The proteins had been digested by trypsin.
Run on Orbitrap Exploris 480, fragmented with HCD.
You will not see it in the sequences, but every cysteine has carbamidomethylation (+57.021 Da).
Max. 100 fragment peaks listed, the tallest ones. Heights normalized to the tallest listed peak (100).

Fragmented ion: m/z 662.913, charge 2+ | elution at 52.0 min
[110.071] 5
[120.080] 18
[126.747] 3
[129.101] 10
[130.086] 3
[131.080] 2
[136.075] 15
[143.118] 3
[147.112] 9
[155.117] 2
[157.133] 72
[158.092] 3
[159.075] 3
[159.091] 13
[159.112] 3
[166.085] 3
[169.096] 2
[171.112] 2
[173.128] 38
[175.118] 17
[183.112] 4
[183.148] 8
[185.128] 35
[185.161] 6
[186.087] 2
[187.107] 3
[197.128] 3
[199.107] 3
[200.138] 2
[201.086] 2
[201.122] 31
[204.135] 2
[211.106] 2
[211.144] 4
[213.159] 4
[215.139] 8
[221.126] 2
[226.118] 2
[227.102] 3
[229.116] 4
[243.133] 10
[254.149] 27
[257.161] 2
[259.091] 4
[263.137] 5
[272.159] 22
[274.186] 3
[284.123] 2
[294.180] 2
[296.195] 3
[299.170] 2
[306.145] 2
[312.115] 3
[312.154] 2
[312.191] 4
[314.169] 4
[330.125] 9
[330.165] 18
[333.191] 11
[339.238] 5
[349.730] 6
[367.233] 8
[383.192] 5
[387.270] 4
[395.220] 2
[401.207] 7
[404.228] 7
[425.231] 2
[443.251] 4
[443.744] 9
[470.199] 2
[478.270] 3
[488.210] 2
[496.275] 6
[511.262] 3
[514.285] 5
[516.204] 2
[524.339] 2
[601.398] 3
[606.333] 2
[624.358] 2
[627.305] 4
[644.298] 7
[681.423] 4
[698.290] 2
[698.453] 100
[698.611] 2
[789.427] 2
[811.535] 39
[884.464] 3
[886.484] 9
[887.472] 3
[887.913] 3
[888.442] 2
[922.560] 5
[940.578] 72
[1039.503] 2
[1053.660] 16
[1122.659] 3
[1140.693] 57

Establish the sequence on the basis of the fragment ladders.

From precursor m/z 662.913 and charge 2+, the neutral mass comes to 1323.811 Da.

y series from the C-terminal end, starting value H2O + H+ (19.018):
y1 175.118: +156.100 = R
y2 274.186: +99.068 = V
y3 387.270: +113.084 = L/I
y5 601.398: +214.128 = a gap, perhaps L/I + T
y6 698.453: +97.055 = P
y7 811.535: +113.082 = L/I
y8 940.578: +129.043 = E
y9 1053.660: +113.082 = L/I
y10 1140.693: +87.033 = S
Last y ion to whole peptide (MH+): 184.13 = a gap, perhaps A + L/I

b series, N-terminal residue first, counted from a proton (1.007):
b2 185.128: +184.121 = a gap, perhaps A + L/I
b3 272.159: +87.031 = S
b5 514.285: +242.126 = a gap, perhaps E + L/I, or K + N

Partial sequence: <gap 184.121>SLELP<gap 214.128>LVR. Read L as L or I.

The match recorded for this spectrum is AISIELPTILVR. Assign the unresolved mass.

AI weighs 184.121, for the gap of 184.121.
TI weighs 214.132, for the gap of 214.128.
Calculated mass 1323.813 Da; observed 1323.811 Da.

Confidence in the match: 0.99
Fragment matches: 698.453 -> y6, 157.133 -> a2, 940.578 -> y8, 1140.693 -> y10, 811.535 -> y7, 173.128 -> int. IS-28, 185.128 -> b2, 201.122 -> int. IS, 254.149 -> b3-18, 272.159 -> b3, 330.165 -> int. SIE, 175.118 -> y1, 1053.660 -> y9, 243.133 -> int. IE, 367.233 -> b4-18, 183.148 -> int. LP-28, 215.139 -> int. TI, 496.275 -> b5-18, 349.730 -> y6^2, 922.560 -> y8-18, 514.285 -> b5, 387.270 -> y3, 443.251 -> int. ISIE, 211.144 -> int. LP, 183.112 -> int. IS-18, 312.191 -> int. LPT, 213.159 -> int. LV, 681.423 -> y6-17, 199.107 -> int. PT, 158.092 -> y1-17, 601.398 -> y5, 274.186 -> y2, 197.128 -> int. TI-18, 312.154 -> int. SIE-18, 171.112 -> int. PT-28, 294.180 -> int. LPT-18, 257.161 -> y2-17, 524.339 -> int. PTILV